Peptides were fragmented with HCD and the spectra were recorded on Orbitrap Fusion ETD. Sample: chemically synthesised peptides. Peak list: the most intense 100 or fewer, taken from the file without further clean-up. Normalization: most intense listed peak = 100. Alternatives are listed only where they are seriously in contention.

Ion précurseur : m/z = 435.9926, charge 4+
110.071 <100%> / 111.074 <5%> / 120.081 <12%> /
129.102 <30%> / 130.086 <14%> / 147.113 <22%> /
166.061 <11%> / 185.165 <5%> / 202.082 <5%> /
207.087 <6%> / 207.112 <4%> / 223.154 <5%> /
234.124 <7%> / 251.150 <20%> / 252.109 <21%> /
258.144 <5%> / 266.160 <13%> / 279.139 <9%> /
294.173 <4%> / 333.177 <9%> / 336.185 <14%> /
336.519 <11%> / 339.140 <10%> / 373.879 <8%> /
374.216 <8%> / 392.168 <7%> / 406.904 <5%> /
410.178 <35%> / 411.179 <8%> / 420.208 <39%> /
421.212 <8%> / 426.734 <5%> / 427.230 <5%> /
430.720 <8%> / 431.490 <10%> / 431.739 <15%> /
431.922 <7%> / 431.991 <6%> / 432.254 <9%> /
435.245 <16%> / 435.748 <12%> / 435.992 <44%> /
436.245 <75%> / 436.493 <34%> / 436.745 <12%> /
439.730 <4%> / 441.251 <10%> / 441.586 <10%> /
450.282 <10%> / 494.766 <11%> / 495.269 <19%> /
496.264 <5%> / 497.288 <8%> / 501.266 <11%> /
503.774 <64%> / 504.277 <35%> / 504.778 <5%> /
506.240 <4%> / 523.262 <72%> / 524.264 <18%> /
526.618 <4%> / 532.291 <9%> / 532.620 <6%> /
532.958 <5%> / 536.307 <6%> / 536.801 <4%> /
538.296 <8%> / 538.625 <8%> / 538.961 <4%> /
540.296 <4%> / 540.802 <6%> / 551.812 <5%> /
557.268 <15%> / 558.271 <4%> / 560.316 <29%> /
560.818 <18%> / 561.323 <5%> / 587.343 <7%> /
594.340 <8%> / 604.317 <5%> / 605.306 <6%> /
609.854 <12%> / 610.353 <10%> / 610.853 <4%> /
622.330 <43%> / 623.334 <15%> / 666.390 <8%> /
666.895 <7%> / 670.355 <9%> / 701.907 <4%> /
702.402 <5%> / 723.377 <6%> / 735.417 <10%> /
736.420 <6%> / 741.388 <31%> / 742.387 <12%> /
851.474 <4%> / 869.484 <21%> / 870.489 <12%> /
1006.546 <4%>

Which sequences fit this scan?
HNSALVIHKAIHSGEK (99%)

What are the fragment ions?
147.113 → y1 +K
333.177 → y3 +GE
420.208 → y4 +S
557.268 → y5 +H
279.139 → y5++
670.355 → y6 +I
741.388 → y7 +A
869.484 → y8 +K
1006.546 → y9 +H
503.774 → y9++
336.185 → y9+++
560.316 → y10++ +I
373.879 → y10+++
609.854 → y11++ +V
406.904 → y11+++
666.390 → y12++ +L
701.907 → y13++ +A
497.288 → y14+++ +S
252.109 → b2 +HN
339.140 → b3 +S
410.178 → b4 +A
523.262 → b5 +L
622.330 → b6 +V
735.417 → b7 +I
536.307 → b10++ +HKA
441.251 → b12+++ +IH
532.291 → b15+++ +SGE
129.102 → y1-H2O
130.086 → y1-NH3
258.144 → y2-H2O
723.377 → y7-H2O
851.474 → y8-H2O
426.734 → y8-NH3++
494.766 → y9-H2O++
495.269 → y9-NH3++
551.812 → y10-NH3++
392.168 → b4-H2O
506.240 → b5-NH3
604.317 → b6-H2O
605.306 → b6-NH3
594.340 → a6
431.490 → parent-H2O++++
431.739 → parent-NH3++++
435.992 → parent++++
202.082 → int NS
223.154 → int IH-CO
251.150 → int IH
266.160 → int HK
450.282 → int IHKA
110.071 → Imm-H
111.074 → Imm-H isotope
336.519 → y9+++ isotope
374.216 → y10+++ isotope
411.179 → b4 isotope
421.212 → y4 isotope
427.230 → y8-NH3++ isotope
431.991 → parent-NH3++++ isotope
436.245 → parent++++ isotope
436.493 → parent++++ 2nd isotope
436.745 → parent++++ 3rd isotope
441.586 → b12+++ isotope
504.277 → y9++ isotope
504.778 → y9++ 2nd isotope
524.264 → b5 isotope
532.620 → b15+++ isotope
532.958 → b15+++ 2nd isotope
536.801 → b10++ isotope
558.271 → y5 isotope
560.818 → y10++ isotope
561.323 → y10++ 2nd isotope
610.353 → y11++ isotope
610.853 → y11++ 2nd isotope
623.334 → b6 isotope
666.895 → y12++ isotope
702.402 → y13++ isotope
736.420 → b7 isotope
742.387 → y7 isotope
870.489 → y8 isotope

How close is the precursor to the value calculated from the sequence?
The m/z calculates to 435.9931, so the error is -1.0 ppm.

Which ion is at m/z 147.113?
The peak at m/z 147.113 is the ion y1, which here means the last residue (K), charge 1+.